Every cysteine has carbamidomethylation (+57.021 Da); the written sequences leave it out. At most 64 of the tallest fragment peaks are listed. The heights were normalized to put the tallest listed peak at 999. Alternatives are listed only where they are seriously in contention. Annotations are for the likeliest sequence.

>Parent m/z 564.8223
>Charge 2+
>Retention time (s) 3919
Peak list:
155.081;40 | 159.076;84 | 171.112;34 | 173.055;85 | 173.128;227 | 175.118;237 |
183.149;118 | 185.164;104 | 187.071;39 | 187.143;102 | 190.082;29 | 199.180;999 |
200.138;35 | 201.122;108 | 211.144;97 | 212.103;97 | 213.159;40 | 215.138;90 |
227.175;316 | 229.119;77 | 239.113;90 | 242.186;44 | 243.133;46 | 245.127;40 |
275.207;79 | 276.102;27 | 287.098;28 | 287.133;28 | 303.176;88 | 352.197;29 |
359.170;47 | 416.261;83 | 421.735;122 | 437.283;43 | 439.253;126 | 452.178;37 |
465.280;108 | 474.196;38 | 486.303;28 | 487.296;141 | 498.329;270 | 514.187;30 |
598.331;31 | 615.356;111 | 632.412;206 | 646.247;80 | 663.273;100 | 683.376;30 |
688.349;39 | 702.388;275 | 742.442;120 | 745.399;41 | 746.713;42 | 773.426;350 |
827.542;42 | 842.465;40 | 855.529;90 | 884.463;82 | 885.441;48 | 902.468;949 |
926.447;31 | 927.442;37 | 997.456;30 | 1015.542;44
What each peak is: 175.12 [y1 +R], 303.18 [y2 +Q], 416.26 [y3 +L], 487.30 [y4 +A], 615.36 [y5 +Q], 702.39 [y6 +S], 773.43 [y7 +A], 902.47 [y8 +E], 1015.54 [y9 +I], 227.18 [b2 +LI], 598.33 [y5-NH3], 884.46 [y8-H2O], 885.44 [y8-NH3], 199.18 [a2], 159.08 [int AS], 215.14 [int IE-CO], 243.13 [int IE], 287.13 [int ASQ]
Ranking:
1. LIEASQALQR (0.99)
Modifications: none
Theoretical neutral mass: 1127.6299 Da
Mass error: +0.2 ppm
Measured neutral mass: 1127.630 Da
Order not shown by the fragments: none

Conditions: Proteins were proteolysed with trypsin. Data acquired on Orbitrap Fusion.